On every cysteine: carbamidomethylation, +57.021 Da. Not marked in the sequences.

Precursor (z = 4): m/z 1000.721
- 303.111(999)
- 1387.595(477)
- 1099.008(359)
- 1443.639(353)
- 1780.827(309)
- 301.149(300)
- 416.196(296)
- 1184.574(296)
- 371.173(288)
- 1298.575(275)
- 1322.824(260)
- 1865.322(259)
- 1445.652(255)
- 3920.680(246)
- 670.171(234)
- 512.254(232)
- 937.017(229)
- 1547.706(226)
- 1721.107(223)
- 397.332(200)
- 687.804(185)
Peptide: GNMILATLNSVLNDESMWETPHTFNPQHFLDQDGK
ID confidence: 0.60
Other possibilities: none found
Measured neutral mass: 3998.855 Da
Marked peaks: 301.15 y3-H2O, 303.11 b3, 416.20 b4, 512.25 b5-NH3, 1099.01 y18^2+, 1184.57 y10, 1443.64 y24^2+, 1780.83 y15

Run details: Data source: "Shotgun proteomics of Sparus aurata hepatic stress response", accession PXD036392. The specimen is from Sparus aurata. Sample conditions: material: liver; trial: overcrowding; time: 54 days. Proteins were proteolysed with trypsin. MS instrument: Q Exactive.